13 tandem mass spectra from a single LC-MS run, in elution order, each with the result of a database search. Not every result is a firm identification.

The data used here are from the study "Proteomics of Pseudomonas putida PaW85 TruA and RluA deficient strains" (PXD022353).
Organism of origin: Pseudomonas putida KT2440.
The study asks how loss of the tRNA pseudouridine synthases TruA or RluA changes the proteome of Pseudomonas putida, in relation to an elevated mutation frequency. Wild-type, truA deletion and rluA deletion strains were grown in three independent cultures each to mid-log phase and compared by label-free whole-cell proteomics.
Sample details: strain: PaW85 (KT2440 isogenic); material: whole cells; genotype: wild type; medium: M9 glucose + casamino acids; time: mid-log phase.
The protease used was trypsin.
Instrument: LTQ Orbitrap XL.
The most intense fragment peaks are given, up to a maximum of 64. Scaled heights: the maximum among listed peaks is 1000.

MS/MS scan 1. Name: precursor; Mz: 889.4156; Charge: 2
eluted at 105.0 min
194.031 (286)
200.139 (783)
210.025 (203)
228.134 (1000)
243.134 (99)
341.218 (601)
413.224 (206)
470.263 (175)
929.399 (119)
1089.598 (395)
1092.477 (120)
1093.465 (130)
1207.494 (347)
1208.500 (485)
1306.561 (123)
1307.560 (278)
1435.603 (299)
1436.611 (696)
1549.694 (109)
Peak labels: 413.224 [y3], 929.399 [y8], 1092.477 [y9], 1207.494 [y10], 1306.561 [y11], 1435.603 [y12], 228.134 [b2], 341.218 [b3], 470.263 [b4], 200.139 [a2], 243.134 [int(IE)], 1208.500 [y10 M+1], 1307.560 [y11 M+1], 1436.611 [y12 M+1]
Candidate: NLIEVDYSENADHTR at M+2 [near certain]
Calculated mass: 1774.8122 Da
Intensity explained: 83%
Cleavages seen: 7 of 14

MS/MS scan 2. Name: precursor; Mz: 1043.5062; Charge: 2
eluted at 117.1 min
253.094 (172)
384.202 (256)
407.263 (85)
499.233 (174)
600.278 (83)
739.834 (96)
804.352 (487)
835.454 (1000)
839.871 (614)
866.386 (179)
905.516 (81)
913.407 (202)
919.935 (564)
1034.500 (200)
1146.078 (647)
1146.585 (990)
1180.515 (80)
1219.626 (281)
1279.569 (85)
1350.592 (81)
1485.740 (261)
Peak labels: 407.263 [y3], 905.516 [y8], 1219.626 [y11], 1485.740 [y13], 919.935 [y16++], 384.202 [b3], 499.233 [b4], 600.278 [b5], 866.386 [b7], 1180.515 [b10], 1279.569 [b11], 1350.592 [b12], 739.834 [b13++], 804.352 [b14++], 839.871 [b15++], 913.407 [b16++], 1034.500 [p-NH3++], 253.094 [int(HD)]
Candidate: FVHDTHEAQDVAQEAFIK at M+1 [near certain]
Calculated mass: 2083.9963 Da
Intensity explained: 60%
Cleavages seen: 12 of 17

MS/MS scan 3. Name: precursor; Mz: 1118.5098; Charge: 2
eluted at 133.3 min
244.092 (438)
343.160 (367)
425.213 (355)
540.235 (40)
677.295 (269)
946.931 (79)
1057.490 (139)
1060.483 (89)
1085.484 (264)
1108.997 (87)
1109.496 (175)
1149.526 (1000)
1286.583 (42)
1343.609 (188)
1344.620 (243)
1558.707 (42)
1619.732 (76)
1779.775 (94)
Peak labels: 425.213 [y3], 540.235 [y4], 677.295 [y5], 1149.526 [y9], 1286.583 [y10], 1343.609 [y11], 244.092 [b2], 343.160 [b3], 1085.484 [b9], 1057.490 [a9], 1108.997 [p-NH3++], 1109.496 [p-NH3++ M+1], 1344.620 [y11 M+1]
Candidate: DQVLC[Carbamidomethyl]FQGHPEFVHDYSR at M+2 [very likely]
Calculated mass: 2233.0011 Da
Intensity explained: 90%
Cleavages seen: 8 of 17

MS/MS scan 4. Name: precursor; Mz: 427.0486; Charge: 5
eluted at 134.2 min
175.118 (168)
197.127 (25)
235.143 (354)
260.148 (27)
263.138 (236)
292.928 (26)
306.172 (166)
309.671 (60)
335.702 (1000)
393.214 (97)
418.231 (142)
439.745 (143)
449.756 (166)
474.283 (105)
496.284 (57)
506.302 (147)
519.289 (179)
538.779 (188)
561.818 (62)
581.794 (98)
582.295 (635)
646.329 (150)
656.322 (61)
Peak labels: 175.118 [y1], 335.702 [y5++], 393.214 [y6++], 449.756 [y7++], 506.302 [y8++], 439.745 [b9++], 496.284 [b10++], 561.818 [y9-NH3++]
Candidate: LGSHKGNLALQIIDPIERR at M+1 [very likely]
Calculated mass: 2129.2069 Da
Intensity explained: 43%
Cleavages seen: 7 of 18

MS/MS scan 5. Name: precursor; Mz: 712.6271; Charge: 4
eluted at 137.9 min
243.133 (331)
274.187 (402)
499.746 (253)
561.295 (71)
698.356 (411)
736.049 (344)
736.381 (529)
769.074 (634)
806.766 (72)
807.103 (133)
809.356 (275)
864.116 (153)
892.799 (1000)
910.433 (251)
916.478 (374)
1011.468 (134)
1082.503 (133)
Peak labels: 274.187 [y2], 561.295 [y5], 698.356 [y6], 499.746 [y8++], 736.049 [y20+++], 769.074 [y21+++], 806.766 [y22+++], 892.799 [y25+++], 916.478 [y26+++], 243.133 [int(LE)], 736.381 [y20+++ M+1], 807.103 [y22+++ M+1]
Candidate: VASGNLVTARPIGVLEGVDYHHTGEVR at M+1 [very likely]
Calculated mass: 2845.4835 Da
Intensity explained: 83%
Cleavages seen: 9 of 26

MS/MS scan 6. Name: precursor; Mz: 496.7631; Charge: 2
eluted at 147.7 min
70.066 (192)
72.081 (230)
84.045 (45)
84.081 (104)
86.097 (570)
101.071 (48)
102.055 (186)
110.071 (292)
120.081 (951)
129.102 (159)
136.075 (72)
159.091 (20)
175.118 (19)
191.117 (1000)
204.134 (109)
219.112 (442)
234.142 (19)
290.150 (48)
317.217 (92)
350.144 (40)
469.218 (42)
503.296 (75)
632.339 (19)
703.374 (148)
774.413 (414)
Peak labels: 204.134 [y2], 317.217 [y3], 503.296 [y4], 632.339 [y5], 703.374 [y6], 774.413 [y7], 219.112 [b2], 290.150 [b3], 129.102 [y1-H2O], 191.117 [a2], 84.081 [Imm-K-NH3], 86.097 [Imm-L/I], 120.081 [Imm-F], 159.091 [Imm-W]
Candidate: AFAAQ[Deamidated]WLGK [near certain]
Calculated mass: 991.5127 Da
Mass error: -1.1 ppm
Intensity explained: 78%
Cleavages seen: 6 of 8

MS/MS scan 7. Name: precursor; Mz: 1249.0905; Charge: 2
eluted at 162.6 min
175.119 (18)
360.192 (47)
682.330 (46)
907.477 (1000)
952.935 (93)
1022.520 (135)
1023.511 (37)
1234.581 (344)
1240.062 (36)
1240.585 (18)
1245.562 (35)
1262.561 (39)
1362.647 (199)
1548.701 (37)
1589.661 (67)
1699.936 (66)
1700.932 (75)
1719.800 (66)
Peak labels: 175.119 [y1], 682.330 [y6], 907.477 [y8], 1022.520 [y9], 1234.581 [y11], 1362.647 [y13], 1548.701 [y14], 1719.800 [y16], 952.935 [y18++], 1262.561 [b12], 1589.661 [b15], 360.192 [b3-H2O], 1245.562 [b12-NH3], 1240.062 [p-NH3++]
Candidate: YTLVDGQGNWGAPDDPKSFAAMR at M+1 [very likely]
Calculated mass: 2495.1540 Da
Intensity explained: 92%
Cleavages seen: 9 of 22

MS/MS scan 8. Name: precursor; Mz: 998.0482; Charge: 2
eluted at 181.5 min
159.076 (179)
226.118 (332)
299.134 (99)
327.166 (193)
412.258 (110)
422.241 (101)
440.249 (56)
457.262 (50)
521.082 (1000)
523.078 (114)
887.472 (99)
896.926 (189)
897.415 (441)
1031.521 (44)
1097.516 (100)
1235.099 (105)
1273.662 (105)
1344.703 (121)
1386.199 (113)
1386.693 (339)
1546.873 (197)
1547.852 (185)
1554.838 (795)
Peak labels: 1031.521 [y10], 1273.662 [y12], 1344.703 [y13], 1554.838 [y15], 440.249 [b5], 1546.873 [b15], 422.241 [b5-H2O], 887.472 [b18-H2O++], 226.118 [int(GPA)], 327.166 [int(TGPA)]
Candidate: LTGPAPLALERQDLASASAL at M+1 [toss-up]

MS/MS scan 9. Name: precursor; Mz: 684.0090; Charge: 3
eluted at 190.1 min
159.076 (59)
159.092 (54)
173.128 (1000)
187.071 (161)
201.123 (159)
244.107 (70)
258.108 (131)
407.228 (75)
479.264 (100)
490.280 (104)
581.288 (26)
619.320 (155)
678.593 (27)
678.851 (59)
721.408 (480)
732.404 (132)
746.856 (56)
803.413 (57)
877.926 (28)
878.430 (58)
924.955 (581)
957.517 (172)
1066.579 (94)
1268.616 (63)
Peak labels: 407.228 [y3], 581.288 [y5], 1268.616 [y10], 746.856 [y12++], 803.413 [y13++], 924.955 [y15++], 201.123 [b2], 173.128 [a2], 244.107 [int(GW)], 159.092 [Imm-W]
Candidate: TVGWISHWKEMLSSPYK at M+1 [very likely]
Calculated mass: 2048.0190 Da
Intensity explained: 55%
Cleavages seen: 6 of 16

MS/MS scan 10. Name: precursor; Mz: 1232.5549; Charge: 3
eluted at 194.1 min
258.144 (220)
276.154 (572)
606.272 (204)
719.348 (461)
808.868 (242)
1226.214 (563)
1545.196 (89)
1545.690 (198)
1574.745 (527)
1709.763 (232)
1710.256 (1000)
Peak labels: 276.154 [y2], 606.272 [y5], 808.868 [y13++], 1545.690 [y26++], 719.348 [b7], 1709.763 [b30++], 258.144 [y2-H2O], 1226.214 [p-NH3+++], 1710.256 [b30++ M+1]
Candidate: RAAYAADITYGTNNEFGFDYLRDNMAFSQDEK at M+2 [long shot] / RAAYAADITYGTN[Deamidated]NEFGFDYLRDNMAFSQDEK at M+1 [long shot] / RAAYAADITYGTNN[Deamidated]EFGFDYLRDNMAFSQDEK at M+1 [long shot]

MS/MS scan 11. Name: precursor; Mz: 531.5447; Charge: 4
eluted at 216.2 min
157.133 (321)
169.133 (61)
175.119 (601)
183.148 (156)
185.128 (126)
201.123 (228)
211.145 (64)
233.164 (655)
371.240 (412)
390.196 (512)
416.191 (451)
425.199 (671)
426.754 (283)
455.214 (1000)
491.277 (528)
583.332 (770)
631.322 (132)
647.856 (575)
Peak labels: 175.119 [y1], 371.240 [y3], 426.754 [y7++], 491.277 [y8++], 583.332 [y10++], 647.856 [y11++], 233.164 [a2], 157.133 [int(AI-CO)], 183.148 [int(LP-CO)], 185.128 [int(AI)], 211.145 [int(LP)], 455.214 [int(PLED)]
Candidate: FLPLEDIEAIELRPDVPR at M+1 [very likely]
Calculated mass: 2121.1470 Da
Intensity explained: 73%
Cleavages seen: 6 of 17

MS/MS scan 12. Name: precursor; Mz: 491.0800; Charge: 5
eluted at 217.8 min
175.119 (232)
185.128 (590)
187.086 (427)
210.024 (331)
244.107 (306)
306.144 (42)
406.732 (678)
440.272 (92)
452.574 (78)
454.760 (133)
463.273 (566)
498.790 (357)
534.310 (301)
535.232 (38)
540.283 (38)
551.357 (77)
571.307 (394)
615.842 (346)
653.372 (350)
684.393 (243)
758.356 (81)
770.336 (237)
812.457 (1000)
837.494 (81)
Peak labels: 175.119 [y1], 440.272 [y3], 571.307 [y4], 684.393 [y5], 812.457 [y7], 406.732 [y7++], 463.273 [y8++], 498.790 [y9++], 534.310 [y10++], 615.842 [y11++], 185.128 [b2], 837.494 [b8], 454.760 [y8-NH3++], 306.144 [int(YAA)]
Candidate: AILASRPQPWVYAALGALMHKR at M+2 [near certain]
Calculated mass: 2448.3576 Da
Intensity explained: 72%
Cleavages seen: 11 of 21

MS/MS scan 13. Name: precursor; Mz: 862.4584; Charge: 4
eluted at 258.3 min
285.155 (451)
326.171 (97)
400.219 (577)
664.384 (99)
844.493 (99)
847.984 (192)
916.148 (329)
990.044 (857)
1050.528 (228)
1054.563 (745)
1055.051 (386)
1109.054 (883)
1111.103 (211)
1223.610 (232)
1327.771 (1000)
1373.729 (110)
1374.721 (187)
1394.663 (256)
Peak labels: 844.493 [y7], 990.044 [y17++], 1054.563 [y18++], 1111.103 [y19++], 1373.729 [y24++], 916.148 [y24+++], 400.219 [b4], 1223.610 [b12], 326.171 [int(PLD)]
Candidate: LTNAIGQPLDEALEGEVLSIVHHYPMIKDLK at M+3 [toss-up] / LTNAIGQ[Deamidated]PLDEALEGEVLSIVHHYPMIKDLK at M+2 [long shot]